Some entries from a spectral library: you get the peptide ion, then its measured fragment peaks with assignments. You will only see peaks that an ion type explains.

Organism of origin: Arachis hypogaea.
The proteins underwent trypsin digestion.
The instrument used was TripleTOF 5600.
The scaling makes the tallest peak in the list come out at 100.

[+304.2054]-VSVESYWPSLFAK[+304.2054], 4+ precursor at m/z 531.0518
298.1737 | 9 (internal PSL) / 305.2083 | 60 (cleaved tag) / 376.2845 | 14 (a1)
404.2774 | 71 (b1) / 451.3145 | 100 (y1) / 463.3105 | 10 (a2)
473.2940 | 44 (b2-H2O) / 491.3067 | 45 (b2) / 522.3548 | 62 (y2)
572.3752 | 14 (b3-H2O) / 590.3668 | 16 (b3) / 669.4296 | 23 (y3)
719.4123 | 13 (b4) / 788.4460 | 16 (b5-H2O) / 806.4471 | 10 (b5)
951.5071 | 15 (b6-H2O) / 966.6066 | 16 (y6) / 969.5173 | 14 (b6)
Est. probability: 99%

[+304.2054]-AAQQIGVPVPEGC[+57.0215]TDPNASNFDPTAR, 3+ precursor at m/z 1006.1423
175.1186 | 7 (y1) / 199.1057 | 10 (internal PT) / 212.1030 | 6 (internal PN)
246.1557 | 3 (y2) / 284.1245 | 10 (internal PEG) / 376.2464 | 26 (b1)
427.2339 | 10 (y4-NH3) / 444.2568 | 100 (y4) / 547.3560 | 4 (a3)
559.2904 | 5 (y5) / 575.3347 | 16 (b3) / 595.2861 | 3 (y11^2+)
675.4128 | 8 (a4) / 703.3955 | 4 (b4) / 706.3568 | 4 (y6)
816.4995 | 11 (b5) / 873.5080 | 40 (b6) / 907.4155 | 5 (y8)
972.5694 | 45 (b7) / 978.4817 | 4 (y9) / 1168.6956 | 14 (b9)
1172.5468 | 5 (y11-NH3) / 1189.5785 | 89 (y11) / 1304.6013 | 4 (y12)
Est. probability: 99%

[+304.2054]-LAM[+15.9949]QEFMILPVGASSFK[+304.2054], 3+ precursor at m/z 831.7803
254.1485 | 25 (internal PVG) / 325.1856 | 24 (internal PVGA) / 418.3011 | 18 (b1)
451.3166 | 61 (y1) / 489.3294 | 20 (b2) / 598.3858 | 31 (y2)
636.3640 | 17 (b3) / 764.4153 | 15 (b4) / 772.4524 | 31 (y4)
829.4692 | 11 (b5-CH4SO) / 843.4770 | 17 (y5) / 893.4666 | 99 (b5)
900.5157 | 55 (y6) / 976.5346 | 15 (b6-CH4SO) / 1040.5438 | 83 (b6)
1096.6243 | 100 (y8) / 1171.5835 | 66 (b7) / 1220.6531 | 16 (b8-CH4SO)
1284.6477 | 33 (b8) / 1397.7493 | 33 (b9)
Est. probability: 99%